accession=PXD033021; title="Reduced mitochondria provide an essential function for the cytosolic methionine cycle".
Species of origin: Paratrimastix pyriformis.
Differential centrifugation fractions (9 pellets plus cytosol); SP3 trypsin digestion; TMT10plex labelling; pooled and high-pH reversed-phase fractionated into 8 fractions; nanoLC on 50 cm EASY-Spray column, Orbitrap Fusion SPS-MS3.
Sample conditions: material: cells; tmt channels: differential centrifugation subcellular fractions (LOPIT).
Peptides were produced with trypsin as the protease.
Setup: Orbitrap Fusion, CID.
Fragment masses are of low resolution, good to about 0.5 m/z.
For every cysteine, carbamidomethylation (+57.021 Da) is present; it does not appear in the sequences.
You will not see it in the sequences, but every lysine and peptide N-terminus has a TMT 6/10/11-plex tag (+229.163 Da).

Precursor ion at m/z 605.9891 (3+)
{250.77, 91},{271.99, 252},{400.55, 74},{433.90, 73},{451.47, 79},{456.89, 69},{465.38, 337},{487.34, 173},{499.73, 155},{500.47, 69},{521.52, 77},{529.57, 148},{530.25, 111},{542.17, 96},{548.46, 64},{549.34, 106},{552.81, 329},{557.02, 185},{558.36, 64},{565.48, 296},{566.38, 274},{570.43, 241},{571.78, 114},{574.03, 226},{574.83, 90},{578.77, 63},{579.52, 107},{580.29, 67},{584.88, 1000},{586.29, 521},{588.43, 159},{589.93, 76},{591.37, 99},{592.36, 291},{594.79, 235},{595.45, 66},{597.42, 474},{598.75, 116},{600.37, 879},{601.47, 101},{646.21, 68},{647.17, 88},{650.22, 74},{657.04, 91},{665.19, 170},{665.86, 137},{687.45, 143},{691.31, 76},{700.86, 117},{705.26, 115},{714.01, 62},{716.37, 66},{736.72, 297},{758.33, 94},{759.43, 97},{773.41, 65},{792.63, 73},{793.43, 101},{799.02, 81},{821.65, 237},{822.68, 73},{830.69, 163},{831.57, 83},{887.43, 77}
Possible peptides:
1. RREEEEAAEAALGR (99%)
Modifications: only the fixed ones | Chemical formula: C71[13C]4H127N24[15N]O27 | Calculated mass: 1814.9438 Da | Intensity explained: 26% | Bond coverage: 7 of 13 | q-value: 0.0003 | Protein match: Dynein heavy chain 6 (PAPYR_5075, A0ABQ8UIG7) | Species: Paratrimastix pyriformis | Order not fixed by the main ion series: R1-E5, A8-E9, L12-G13
Peak identities:
465.38	b5++
487.34	y5
565.48	b7++
600.37	p-H2O+++
665.19	b9++
687.45	y7
700.86	b10++
736.72	b11++
758.33	y8
821.65	b13++
887.43	y9